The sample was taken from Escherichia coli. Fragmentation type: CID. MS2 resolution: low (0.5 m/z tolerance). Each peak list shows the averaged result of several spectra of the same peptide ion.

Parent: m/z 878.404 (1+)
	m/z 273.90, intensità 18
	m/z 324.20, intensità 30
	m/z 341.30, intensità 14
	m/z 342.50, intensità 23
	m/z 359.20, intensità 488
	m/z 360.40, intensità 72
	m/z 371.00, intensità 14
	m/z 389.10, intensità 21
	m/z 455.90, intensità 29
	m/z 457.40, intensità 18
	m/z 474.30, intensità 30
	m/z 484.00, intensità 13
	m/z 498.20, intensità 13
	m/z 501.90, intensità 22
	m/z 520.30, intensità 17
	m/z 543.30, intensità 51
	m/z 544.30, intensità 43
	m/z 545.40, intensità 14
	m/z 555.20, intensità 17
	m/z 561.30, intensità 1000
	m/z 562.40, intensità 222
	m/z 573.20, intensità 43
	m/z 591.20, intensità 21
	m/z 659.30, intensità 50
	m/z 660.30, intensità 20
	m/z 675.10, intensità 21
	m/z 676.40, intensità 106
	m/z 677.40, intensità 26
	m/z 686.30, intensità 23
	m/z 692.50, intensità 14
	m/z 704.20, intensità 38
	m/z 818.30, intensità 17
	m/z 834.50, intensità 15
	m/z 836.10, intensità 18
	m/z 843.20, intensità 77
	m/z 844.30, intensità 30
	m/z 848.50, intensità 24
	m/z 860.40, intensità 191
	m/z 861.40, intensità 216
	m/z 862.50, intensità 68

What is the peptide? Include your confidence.
1. MADSDALR, probability 99%

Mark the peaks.
359.20: y3+
360.40: y3+ iso1
474.30: y4+
561.30: y5+
562.40: y5+ iso1
573.20: b6-H2O+
676.40: y6+
677.40: y6+ iso1
686.30: b7-H2O+
860.40: p-H2O+
861.40: p-NH3+

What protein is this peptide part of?
Periplasmic serine endoprotease DegP (degP, P0C0V0), residues 178 to 185.

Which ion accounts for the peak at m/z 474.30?
Identity of m/z 474.30: y4+ - the last 4 residues (DALR), charge 1+.